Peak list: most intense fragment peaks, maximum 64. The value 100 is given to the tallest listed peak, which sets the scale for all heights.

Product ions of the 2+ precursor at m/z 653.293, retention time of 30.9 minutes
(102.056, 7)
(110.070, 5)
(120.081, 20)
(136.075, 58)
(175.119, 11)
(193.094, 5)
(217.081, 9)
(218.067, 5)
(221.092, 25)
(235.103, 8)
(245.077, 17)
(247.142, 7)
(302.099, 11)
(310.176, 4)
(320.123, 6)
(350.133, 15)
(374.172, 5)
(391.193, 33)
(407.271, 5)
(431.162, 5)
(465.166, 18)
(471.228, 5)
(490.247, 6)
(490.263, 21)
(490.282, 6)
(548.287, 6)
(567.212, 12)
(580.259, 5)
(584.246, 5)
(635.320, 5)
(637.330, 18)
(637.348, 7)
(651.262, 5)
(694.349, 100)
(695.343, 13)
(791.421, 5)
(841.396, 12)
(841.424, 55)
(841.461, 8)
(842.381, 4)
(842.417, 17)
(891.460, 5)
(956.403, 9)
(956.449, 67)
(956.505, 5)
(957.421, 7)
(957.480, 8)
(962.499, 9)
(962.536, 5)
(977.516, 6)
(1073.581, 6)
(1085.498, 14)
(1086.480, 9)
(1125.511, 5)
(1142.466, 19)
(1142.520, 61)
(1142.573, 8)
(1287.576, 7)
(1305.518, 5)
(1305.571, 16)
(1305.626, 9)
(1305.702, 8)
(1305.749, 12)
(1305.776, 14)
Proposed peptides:
  YGEDFGFVSER (confidence 99%)
Modifications: none
Calculated monoisotopic mass: 1304.5673 Da
Cleavages seen: 9 of 10
Residues whose order the peaks leave open: S9-E10
Annotated peaks:
(102.056, 7) immonium E
(110.070, 5) ?
(120.081, 20) immonium F
(136.075, 58) immonium Y
(175.119, 11) y1
(193.094, 5) a2
(217.081, 9) internal SE
(218.067, 5) ?
(221.092, 25) b2
(235.103, 8) ?
(245.077, 17) internal ED
(247.142, 7) internal FV
(302.099, 11) internal GED
(310.176, 4) ?
(320.123, 6) internal DFG
(350.133, 15) b3
(374.172, 5) y3-NH3
(391.193, 33) y3
(407.271, 5) ?
(431.162, 5) ?
(465.166, 18) b4
(471.228, 5) ?
(490.247, 6) ?
(490.263, 21) y4
(490.282, 6) ?
(548.287, 6) ?
(567.212, 12) ?
(580.259, 5) ?
(584.246, 5) ?
(635.320, 5) ?
(637.330, 18) y5
(637.348, 7) ?
(651.262, 5) ?
(694.349, 100) y6
(695.343, 13) ?
(791.421, 5) ?
(841.396, 12) ?
(841.424, 55) y7
(841.461, 8) ?
(842.381, 4) ?
(842.417, 17) ?
(891.460, 5) ?
(956.403, 9) ?
(956.449, 67) y8
(956.505, 5) ?
(957.421, 7) ?
(957.480, 8) ?
(962.499, 9) ?
(962.536, 5) ?
(977.516, 6) ?
(1073.581, 6) ?
(1085.498, 14) y9
(1086.480, 9) ?
(1125.511, 5) ?
(1142.466, 19) ?
(1142.520, 61) y10
(1142.573, 8) ?
(1287.576, 7) ?
(1305.518, 5) ?
(1305.571, 16) p
(1305.626, 9) ?
(1305.702, 8) ?
(1305.749, 12) ?
(1305.776, 14) ?

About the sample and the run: The sample under study is from Schistosoma haematobium. Sample conditions: strain: Egyptian strain. Peptides were generated by digestion with trypsin. MS instrument: TripleTOF 5600.